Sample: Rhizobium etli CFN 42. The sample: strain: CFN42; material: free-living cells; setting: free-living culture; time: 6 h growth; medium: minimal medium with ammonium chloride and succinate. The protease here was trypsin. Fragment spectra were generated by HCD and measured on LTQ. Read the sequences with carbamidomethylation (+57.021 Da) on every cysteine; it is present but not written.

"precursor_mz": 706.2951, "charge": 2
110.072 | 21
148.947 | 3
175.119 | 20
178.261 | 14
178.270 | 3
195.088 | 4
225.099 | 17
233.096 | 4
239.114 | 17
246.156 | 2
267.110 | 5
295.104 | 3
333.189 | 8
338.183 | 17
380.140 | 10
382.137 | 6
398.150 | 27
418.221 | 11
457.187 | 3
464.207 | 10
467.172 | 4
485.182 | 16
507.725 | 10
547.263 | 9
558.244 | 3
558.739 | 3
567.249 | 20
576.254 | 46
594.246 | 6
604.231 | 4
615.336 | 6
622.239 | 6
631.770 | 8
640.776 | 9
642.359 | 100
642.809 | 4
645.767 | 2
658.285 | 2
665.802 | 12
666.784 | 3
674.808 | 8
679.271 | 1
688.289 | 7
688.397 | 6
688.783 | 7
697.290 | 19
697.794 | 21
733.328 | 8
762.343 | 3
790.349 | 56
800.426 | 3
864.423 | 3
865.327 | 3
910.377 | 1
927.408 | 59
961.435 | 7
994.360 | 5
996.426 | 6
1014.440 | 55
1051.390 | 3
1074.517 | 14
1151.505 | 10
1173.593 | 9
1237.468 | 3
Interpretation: MEHSHGGEEGWR (confidence 0.99)
Modified residues: none
Theoretical neutral mass: 1410.5735 Da
Mass error: +1.5 ppm
Protein's organism: Rhizobium etli
Order not fixed by the main ion series: G7-E8
Assigned peaks: [(175.119, "y1"), (418.221, "y3"), (547.263, "y4"), (733.328, "y6"), (790.349, "y7"), (927.408, "y8"), (464.207, "y8++"), (1014.440, "y9"), (507.725, "y9++"), (1151.505, "y10"), (576.254, "y10++"), (640.776, "y11++"), (398.150, "b3"), (485.182, "b4"), (622.239, "b5"), (865.327, "b8"), (1051.390, "b10"), (1237.468, "b11"), (910.377, "y8-NH3"), (996.426, "y9-H2O"), (567.249, "y10-H2O++"), (631.770, "y11-H2O++"), (380.140, "b3-H2O"), (467.172, "b4-H2O"), (604.231, "b5-H2O"), (233.096, "a2"), (457.187, "a4"), (594.246, "a5"), (697.290, "precursor-H2O++"), (195.088, "int HG"), (225.099, "int HS"), (239.114, "int EH-CO"), (267.110, "int EH"), (110.072, "immonium H"), (697.794, "precursor-H2O++ isotope")]